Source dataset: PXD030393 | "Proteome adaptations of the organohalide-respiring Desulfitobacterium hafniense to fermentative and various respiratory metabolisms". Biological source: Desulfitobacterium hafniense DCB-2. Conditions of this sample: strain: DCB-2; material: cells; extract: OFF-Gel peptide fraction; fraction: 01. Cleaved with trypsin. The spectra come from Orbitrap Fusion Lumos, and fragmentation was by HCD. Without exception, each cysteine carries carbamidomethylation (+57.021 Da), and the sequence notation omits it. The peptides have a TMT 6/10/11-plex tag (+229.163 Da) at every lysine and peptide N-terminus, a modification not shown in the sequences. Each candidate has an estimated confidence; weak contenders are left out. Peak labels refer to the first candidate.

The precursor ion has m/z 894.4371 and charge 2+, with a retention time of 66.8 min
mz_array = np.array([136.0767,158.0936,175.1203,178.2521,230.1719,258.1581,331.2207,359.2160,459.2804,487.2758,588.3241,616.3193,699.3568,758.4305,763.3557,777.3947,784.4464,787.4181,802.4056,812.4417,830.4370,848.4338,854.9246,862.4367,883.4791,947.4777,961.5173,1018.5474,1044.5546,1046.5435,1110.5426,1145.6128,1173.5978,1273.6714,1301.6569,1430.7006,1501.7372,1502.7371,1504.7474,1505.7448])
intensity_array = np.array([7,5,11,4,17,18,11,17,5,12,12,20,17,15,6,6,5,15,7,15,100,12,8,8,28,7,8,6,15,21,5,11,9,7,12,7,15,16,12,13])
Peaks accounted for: imm(Y) (136.0767), y1-NH3 (158.0936), y1 (175.1203), whole tag (230.1719), y2-CH4SO (258.1581), a1 (331.2207), b1 (359.2160), a2 (459.2804), b2 (487.2758), a3 (588.3241), b3 (616.3193), b4-CH4SO (699.3568), b4 (763.3557), y6-CH4SO (777.3947), b5-CH4SO (812.4417), y7-CH4SO (848.4338), p-CH4SO++ (862.4367), b6-CH4SO (883.4791), b6 (947.4777), y8-CH4SO (961.5173), b7-CH4SO (1046.5435), b7 (1110.5426), b8-CH4SO (1145.6128), b9-CH4SO (1273.6714)
Proposed peptide: EQEM(+15.99)IAYVQEM(+15.99)R - 99%
Molecular formula: C72[13C]4H123N18[15N]O26S2 | Precursor mass error: +9.2 ppm | Explained intensity: 52% | Source protein: Flotillin-like protein FloA (floA, B8FYJ9) | Residues: 264-275 | Protein's organism: Desulfitobacterium hafniense | Precursor neutral mass: 1786.860 Da | Order taken from the database: I5-A6, V8-M11